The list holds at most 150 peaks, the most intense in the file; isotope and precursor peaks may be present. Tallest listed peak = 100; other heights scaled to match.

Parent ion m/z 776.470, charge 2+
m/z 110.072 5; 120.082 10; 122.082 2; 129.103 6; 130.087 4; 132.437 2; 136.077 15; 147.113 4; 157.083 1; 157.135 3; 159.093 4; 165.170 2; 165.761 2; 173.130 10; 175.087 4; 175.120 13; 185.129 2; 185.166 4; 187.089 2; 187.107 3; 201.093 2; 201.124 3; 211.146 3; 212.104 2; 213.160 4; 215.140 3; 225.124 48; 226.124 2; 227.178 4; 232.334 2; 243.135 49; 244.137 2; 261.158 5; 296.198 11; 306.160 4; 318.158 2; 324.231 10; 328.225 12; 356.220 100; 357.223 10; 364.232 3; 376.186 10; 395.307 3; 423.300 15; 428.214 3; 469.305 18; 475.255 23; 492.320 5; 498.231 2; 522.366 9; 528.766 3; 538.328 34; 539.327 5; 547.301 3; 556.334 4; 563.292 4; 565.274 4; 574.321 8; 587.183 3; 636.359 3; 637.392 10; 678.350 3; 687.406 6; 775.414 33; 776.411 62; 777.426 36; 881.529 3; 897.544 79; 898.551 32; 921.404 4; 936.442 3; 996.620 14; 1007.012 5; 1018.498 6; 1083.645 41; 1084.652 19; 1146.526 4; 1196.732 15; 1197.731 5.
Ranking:
* (ac)-SILLSVPLLVVDNK - probable
Molecular formula: C72H126N16O21
Organism: Homo sapiens
Observed mass: 1550.925 Da
Residues whose order the peaks leave open: S1-I2, P7-L8
Peaks accounted for:
- 356.220: b3
- 897.544: y8
- 243.135: b2
- 225.124: b2-18
- 1083.645: y10
- 538.328: b5-18
- 898.551: y8 isotope
- 475.255: y4
- 1084.652: y10 isotope
- 469.305: b4
- 1196.732: y11
- 423.300: internal VPLL
- 996.620: y9
- 328.225: a3
- 173.130: internal LS-28
- 376.186: y3
- 357.223: b3 isotope
- 324.231: internal PLL
- 637.392: b6-18
- 522.366: internal PLLVV
- 574.321: y5
- 129.103: y1-18
- 687.406: y6
- 1197.731: y11 isotope
- 539.327: b5-18 isotope
- 261.158: y2
- 185.166: internal LV-28
- 147.113: y1
- 227.178: internal IL
- 130.087: y1-17
- 213.160: internal LV
- 556.334: b5
- 201.124: internal LS
- 211.146: internal PL
- 187.107: internal SV
- 215.140: a2
- 428.214: internal VVDN
- 244.137: b2 isotope

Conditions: Species sampled: Homo sapiens. Cleaved with trypsin. Fragmentation was carried out by HCD.